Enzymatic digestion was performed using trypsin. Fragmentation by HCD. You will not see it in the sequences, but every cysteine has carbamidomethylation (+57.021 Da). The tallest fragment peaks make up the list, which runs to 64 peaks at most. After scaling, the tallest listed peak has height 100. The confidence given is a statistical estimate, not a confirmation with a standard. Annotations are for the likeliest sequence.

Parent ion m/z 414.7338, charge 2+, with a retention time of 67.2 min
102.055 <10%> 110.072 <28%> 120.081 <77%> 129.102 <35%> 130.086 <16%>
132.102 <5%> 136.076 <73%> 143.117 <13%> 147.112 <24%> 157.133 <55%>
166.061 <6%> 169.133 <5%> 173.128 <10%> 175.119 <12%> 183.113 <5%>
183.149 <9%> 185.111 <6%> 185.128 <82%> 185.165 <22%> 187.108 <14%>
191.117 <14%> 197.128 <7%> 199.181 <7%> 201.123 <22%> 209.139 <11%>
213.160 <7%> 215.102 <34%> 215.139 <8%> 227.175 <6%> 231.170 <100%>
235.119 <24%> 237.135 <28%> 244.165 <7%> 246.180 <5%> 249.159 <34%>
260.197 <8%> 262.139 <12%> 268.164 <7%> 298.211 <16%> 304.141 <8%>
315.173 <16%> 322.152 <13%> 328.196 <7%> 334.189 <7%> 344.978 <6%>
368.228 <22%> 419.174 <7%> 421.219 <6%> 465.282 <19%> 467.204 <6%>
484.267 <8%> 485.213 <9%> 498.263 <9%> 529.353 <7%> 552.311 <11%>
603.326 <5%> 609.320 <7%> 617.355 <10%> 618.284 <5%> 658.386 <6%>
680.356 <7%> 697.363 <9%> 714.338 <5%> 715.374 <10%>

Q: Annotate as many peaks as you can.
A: 132.102 (y1); 231.170 (y2); 368.228 (y3); 465.282 (y4); 552.311 (y5); 715.374 (y6); 697.363 (b6); 213.160 (y2-H2O); 249.159 (a2); 304.141 (internal-SPH-H2O); 322.152 (internal-SPH); 334.189 (internal-PHV); 421.219 (internal-SPHV); 485.213 (internal-YSPH); 110.072 (immonium H); 136.076 (immonium Y)

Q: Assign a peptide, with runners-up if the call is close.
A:
- IYSPHVL | firm, 99%

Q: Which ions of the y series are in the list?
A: y1, y2, y3, y4, y5 and y6.

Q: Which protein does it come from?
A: Vacuolar protein sorting-associated protein 1 (VPS1, A0A1D8PN45, Candida albicans), residues 150 to 156.